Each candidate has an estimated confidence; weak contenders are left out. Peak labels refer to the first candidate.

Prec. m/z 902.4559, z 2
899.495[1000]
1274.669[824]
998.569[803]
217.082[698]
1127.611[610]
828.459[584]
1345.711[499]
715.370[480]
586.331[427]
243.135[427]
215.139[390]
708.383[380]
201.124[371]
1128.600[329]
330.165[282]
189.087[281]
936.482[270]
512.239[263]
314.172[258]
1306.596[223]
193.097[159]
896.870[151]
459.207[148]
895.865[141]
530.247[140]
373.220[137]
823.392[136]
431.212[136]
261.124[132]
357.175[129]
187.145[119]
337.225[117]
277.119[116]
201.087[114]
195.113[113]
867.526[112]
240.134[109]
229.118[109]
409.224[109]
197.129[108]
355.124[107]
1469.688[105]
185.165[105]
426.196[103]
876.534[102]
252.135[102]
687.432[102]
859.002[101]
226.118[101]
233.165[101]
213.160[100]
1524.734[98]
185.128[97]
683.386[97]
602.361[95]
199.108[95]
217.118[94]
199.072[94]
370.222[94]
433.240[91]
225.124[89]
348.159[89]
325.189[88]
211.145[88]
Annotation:
m/z 217.118: y2
m/z 373.220: y3
m/z 586.331: y5
m/z 715.370: y6
m/z 828.459: y7
m/z 899.495: y8
m/z 998.569: y9
m/z 1127.611: y10
m/z 1274.669: y11
m/z 1345.711: y12
m/z 217.082: b2
m/z 330.165: b3
m/z 459.207: b4
m/z 530.247: b5
m/z 199.108: y2-H2O
m/z 199.072: b2-H2O
m/z 512.239: b5-H2O
m/z 189.087: a2
m/z 431.212: a4
m/z 185.128: int AL
m/z 201.087: int EA
m/z 201.124: int EV-CO
m/z 215.139: int EL-CO
m/z 225.124: int EL-H2O
m/z 229.118: int EV
m/z 243.135: int EL
m/z 277.119: int FE
m/z 314.172: int LEA
m/z 357.175: int LEN
m/z 370.222: int NVR
Peptide matches:
  SELEAFEVALENVRPT (99%)
Mods: none
Chemical formula: C79H126N20O28
Calculated monoisotopic mass: 1802.9050 Da
Backbone bonds with an ion: 12 of 15
Observed mass: 1802.897 Da
Order not shown by the fragments: S1-E2, N12-V13, P15-T16

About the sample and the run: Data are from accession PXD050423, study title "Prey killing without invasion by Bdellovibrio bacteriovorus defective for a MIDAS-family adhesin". Experimental condition: organism: Escherichia coli prey with Bdellovibrio bacteriovorus predator; strain: B. bacteriovorus HD100 Δbd0875 on E. coli S17-1; material: empty bdelloplasts enriched by Percoll gradient; genotype: predator deletion of bd0875 (MIDAS adhesin). Enzyme: trypsin. Instrument: Q Exactive (fragmentation by HCD).